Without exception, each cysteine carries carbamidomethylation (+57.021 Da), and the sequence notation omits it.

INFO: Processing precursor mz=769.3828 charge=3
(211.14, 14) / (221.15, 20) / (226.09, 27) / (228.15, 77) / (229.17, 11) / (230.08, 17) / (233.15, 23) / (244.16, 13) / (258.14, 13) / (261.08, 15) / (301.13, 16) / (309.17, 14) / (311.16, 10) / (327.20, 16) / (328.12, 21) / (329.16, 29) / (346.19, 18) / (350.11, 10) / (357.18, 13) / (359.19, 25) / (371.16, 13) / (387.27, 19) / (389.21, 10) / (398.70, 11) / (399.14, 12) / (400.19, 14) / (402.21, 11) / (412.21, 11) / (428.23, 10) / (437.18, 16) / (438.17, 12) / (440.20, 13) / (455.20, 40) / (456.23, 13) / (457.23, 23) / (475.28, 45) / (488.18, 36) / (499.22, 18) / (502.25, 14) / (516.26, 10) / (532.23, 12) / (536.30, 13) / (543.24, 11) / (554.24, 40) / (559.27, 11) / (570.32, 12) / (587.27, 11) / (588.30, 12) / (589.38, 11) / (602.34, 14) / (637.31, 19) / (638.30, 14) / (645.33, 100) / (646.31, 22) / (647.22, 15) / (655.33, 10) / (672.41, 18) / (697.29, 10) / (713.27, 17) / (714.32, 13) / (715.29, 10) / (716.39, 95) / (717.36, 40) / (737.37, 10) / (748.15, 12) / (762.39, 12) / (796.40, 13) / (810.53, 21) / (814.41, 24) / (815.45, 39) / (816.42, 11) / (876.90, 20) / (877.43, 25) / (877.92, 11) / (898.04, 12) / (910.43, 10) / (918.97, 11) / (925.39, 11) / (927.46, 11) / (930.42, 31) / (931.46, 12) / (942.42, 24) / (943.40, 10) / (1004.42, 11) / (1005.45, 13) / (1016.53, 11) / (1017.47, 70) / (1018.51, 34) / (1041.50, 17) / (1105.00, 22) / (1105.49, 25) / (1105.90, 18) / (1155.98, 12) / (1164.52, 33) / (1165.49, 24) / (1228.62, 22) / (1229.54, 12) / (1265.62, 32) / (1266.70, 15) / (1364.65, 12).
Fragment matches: y3 +QAK at 346.19; y4 +E at 475.28; y5 +I at 588.30; y6 +G at 645.33; y7 +A at 716.39; y8 +V at 815.45; y9 +D at 930.42; y10 +S at 1017.47; y11 +F at 1164.52; y12 +T at 1265.62; y13 +V at 1364.65; y17(2+) at 910.43; b2 +VQ at 228.15; b3 +M at 359.19; b4 +E at 488.18; b6 +PQ at 713.27; b7 +T at 814.41; b8 +Q at 942.42; b9 +V at 1041.50; y3-NH3 at 329.16; y4-H2O at 457.23; y5-H2O at 570.32; b2-NH3 at 211.14; b8-NH3 at 925.39; y6 M+1 at 646.31; y7 M+1 at 717.36; y8 M+1 at 816.42; y9 M+1 at 931.46; b8 M+1 at 943.40; y10 M+1 at 1018.51; y11 M+1 at 1165.49; y12 M+1 at 1266.70
Sequence: VQMEPQTQVTFSDVAGIEQAK
Assignment confidence: 99%
Mods: none | Chemical formula: C99H160N26O35S | Share of listed intensity explained: 49% | Cleavages seen: 16 of 20 | From protein: ATP-dependent zinc metalloprotease FtsH (ftsH, Q10Y67) | Residues the ladder does not order: V1-Q2, P5-Q6, Q19-K21

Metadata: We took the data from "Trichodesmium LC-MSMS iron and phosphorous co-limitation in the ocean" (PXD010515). The biological source of the sample is Trichodesmium erythraeum IMS101. Cleavage enzyme: trypsin. The instrument in this experiment was Orbitrap Fusion. The fragment scans are low resolution (about ±0.5 m/z).